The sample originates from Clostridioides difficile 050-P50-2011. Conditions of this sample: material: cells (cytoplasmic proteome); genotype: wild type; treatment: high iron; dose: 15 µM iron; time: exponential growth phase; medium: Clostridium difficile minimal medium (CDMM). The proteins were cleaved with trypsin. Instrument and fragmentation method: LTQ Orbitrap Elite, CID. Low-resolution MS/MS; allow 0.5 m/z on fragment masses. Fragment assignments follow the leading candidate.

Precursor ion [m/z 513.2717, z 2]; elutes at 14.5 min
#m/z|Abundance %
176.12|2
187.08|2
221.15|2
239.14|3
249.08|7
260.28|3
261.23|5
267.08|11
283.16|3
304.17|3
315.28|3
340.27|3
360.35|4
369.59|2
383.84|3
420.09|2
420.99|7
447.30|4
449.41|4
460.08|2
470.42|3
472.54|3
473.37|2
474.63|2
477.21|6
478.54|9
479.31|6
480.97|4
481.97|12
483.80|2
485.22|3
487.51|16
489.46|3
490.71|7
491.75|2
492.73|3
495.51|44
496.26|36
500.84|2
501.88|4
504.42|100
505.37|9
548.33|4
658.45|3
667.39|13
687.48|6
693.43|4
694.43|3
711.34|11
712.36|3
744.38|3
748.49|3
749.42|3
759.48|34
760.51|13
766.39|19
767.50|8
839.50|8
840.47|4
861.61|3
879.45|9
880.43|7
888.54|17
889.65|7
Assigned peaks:
239.14,a(2)
249.08,b(2)-H2O
260.28,y(2)
267.08,b(2)
340.27,a(3)
504.42,parent-H2O 2+
658.45,y(6)
667.39,b(6)
759.48,y(7)
760.51,y(7) iso1
766.39,b(7)
767.50,b(7) iso1
879.45,b(8)
888.54,y(8)
889.65,y(8) iso1
ID: HETNANVIK
Estimated confidence: 0.99
Also possible: nothing close
Modifications: none | Precursor mass error: -1.3 ppm | Cleavages seen: 6 of 8 | Neutral mass: 1024.529 Da | Order not fixed by the main ion series: N4-N6